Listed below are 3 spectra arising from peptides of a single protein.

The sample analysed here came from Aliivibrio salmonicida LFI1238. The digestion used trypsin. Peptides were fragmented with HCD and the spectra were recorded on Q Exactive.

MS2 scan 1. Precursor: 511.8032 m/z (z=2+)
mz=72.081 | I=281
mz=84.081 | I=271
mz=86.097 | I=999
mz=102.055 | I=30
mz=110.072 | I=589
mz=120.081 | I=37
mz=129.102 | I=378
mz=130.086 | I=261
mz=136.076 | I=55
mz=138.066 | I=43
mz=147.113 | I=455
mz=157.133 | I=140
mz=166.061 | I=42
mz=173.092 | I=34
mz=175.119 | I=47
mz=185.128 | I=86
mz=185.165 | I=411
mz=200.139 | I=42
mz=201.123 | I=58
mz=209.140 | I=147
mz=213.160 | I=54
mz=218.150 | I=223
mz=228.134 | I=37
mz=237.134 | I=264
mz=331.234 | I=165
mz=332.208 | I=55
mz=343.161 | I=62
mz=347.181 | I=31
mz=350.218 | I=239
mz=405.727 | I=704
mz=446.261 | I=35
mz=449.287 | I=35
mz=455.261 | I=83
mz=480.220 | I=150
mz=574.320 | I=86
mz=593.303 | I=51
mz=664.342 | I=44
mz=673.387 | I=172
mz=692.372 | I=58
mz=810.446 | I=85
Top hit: LVHVQDIAK
Probability correct: 99%
Peaks accounted for: 72.081 V immonium | 84.081 K-NH3 immonium | 86.097 L/I immonium | 110.072 H immonium | 129.102 y1-H2O | 130.086 y1-NH3 | 147.113 y1 | 157.133 IA-CO internal | 185.128 IA internal | 185.165 a2 | 200.139 y2-H2O | 201.123 y2-NH3 | 209.140 VH-CO internal | 213.160 b2 | 218.150 y2 | 228.134 VQ internal | 237.134 VH internal | 331.234 y3 | 332.208 b3-H2O | 343.161 VQD internal | 350.218 b3 | 405.727 y7^2+ | 446.261 y4 | 449.287 b4 | 455.261 y8^2+ | 480.220 HVQD internal | 574.320 y5 | 673.387 y6 | 692.372 b6 | 810.446 y7

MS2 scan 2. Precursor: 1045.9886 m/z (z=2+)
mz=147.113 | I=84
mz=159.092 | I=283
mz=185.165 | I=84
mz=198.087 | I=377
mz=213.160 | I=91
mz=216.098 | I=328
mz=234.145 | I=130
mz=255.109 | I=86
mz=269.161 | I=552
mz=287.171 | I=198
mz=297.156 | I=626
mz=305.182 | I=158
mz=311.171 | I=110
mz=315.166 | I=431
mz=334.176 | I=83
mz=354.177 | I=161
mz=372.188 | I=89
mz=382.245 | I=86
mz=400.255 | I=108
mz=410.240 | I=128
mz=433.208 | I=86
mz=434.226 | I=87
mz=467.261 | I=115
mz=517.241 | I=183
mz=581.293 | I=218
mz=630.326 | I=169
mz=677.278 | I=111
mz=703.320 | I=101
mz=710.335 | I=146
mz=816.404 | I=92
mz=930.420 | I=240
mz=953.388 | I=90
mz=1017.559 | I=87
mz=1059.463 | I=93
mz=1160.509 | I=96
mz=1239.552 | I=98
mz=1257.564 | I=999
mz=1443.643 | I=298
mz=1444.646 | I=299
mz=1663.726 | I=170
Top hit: GGTVIGYWPTEGYEFEASK
Probability correct: 99%
Peaks accounted for: 147.113 y1 | 159.092 W immonium | 185.165 VI-CO internal | 198.087 b3-H2O | 213.160 VI internal | 216.098 b3 | 234.145 y2 | 287.171 y3-H2O | 297.156 b4-H2O | 305.182 y3 | 315.166 b4 | 334.176 IGY internal | 410.240 b5-H2O | 434.226 y4 | 467.261 b6-H2O | 581.293 y5 | 630.326 b7-H2O | 677.278 PTEGYE internal | 710.335 y6 | 816.404 b8-H2O | 930.420 y8 | 1059.463 y9 | 1160.509 y10 | 1239.552 y11-H2O | 1257.564 y11 | 1443.643 y12 | 1444.646 y12 iso1 | 1663.726 y14

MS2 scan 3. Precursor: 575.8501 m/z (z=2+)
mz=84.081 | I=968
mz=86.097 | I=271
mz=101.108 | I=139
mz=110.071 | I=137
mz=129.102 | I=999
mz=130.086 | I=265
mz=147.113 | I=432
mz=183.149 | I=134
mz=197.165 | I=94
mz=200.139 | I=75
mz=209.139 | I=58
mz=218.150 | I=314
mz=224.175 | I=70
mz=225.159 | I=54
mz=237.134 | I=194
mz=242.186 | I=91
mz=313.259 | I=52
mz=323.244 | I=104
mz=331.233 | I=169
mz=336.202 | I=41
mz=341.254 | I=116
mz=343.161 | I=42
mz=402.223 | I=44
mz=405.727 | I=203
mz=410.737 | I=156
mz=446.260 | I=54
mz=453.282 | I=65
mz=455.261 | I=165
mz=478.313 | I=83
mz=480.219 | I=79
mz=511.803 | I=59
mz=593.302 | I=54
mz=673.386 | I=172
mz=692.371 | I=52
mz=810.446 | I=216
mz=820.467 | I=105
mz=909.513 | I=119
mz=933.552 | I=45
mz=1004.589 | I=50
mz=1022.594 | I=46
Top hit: KLVHVQDIAK
Probability correct: 99%
Peaks accounted for: 84.081 K-NH3 immonium | 86.097 L/I immonium | 101.108 a1 | 110.071 H immonium | 129.102 y1-H2O | 130.086 y1-NH3 | 147.113 y1 | 200.139 y2-H2O | 209.139 VH-CO internal | 218.150 y2 | 224.175 b2-H2O | 225.159 b2-NH3 | 237.134 VH internal | 242.186 b2 | 313.259 a3 | 323.244 b3-H2O | 331.233 y3 | 336.202 VHV internal | 341.254 b3 | 343.161 VQD internal | 402.223 b7-NH3^2+ | 405.727 y7^2+ | 410.737 b7^2+ | 446.260 y4 | 455.261 y8^2+ | 478.313 b4 | 480.219 HVQD internal | 511.803 y9^2+ | 673.386 y6 | 810.446 y7 | 820.467 b7 | 909.513 y8 | 933.552 b8 | 1004.589 b9 | 1022.594 y9

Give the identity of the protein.
Flavodoxin (fldA, B6EHM0).

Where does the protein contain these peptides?
KLVHVQDIAK (29-38), LVHVQDIAK (30-38), GGTVIGYWPTEGYEFEASK (113-131).

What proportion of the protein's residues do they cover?
Sequence coverage: 29/175 residues, 17%.